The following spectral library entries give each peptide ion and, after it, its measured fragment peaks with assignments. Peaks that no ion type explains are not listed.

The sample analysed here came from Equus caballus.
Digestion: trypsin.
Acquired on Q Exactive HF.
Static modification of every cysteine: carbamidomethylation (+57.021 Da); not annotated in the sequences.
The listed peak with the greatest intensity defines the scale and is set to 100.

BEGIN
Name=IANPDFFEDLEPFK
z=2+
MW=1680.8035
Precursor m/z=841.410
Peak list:
130.0865 [10] = y1-NH3
147.1130 [25] = y1
157.1338 [39] = a2
185.0923 [6] = int. PD-CO
185.1288 [55] = b2
212.1031 [14] = int. NP
213.0871 [38] = int. PD
217.1335 [24] = int. PF-CO
245.1286 [12] = int. PF
276.1721 [3] = y2-H2O
277.1183 [4] = int. FE
294.1819 [19] = y2
299.1720 [14] = b3
327.1302 [4] = int. NPD
360.1561 [24] = int. PDF
373.2226 [3] = y3-H2O
391.2340 [100] = y3
392.1437 [5] = int. FED
474.1969 [3] = int. NPDF
502.2657 [13] = y4-H2O
507.2238 [3] = int. PDFF
520.2760 [10] = y4
633.3607 [13] = y5
636.2663 [12] = int. PDFFE
748.3842 [10] = y6
751.2933 [16] = int. PDFFED
877.4290 [16] = y7
1024.4990 [21] = y8
1171.5603 [16] = y9
1286.5896 [5] = y10
1383.6545 [18] = y11
END
How sure: 99%

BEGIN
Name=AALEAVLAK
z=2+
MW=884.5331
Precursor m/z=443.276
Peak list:
130.0867 [50] = y1-NH3
143.0820 [43] = b2
147.1133 [97] = y1
200.1403 [13] = y2-H2O
201.1243 [77] = y2-NH3
218.1507 [100] = y2
284.1974 [28] = int. AVL
300.1554 [45] = int. EAV
314.1725 [39] = int. ALE
331.2354 [66] = y3
413.2412 [23] = int. LEAV
430.3024 [22] = y4
501.3405 [63] = y5
630.3843 [81] = y6
743.4700 [42] = y7
END
How sure: 99%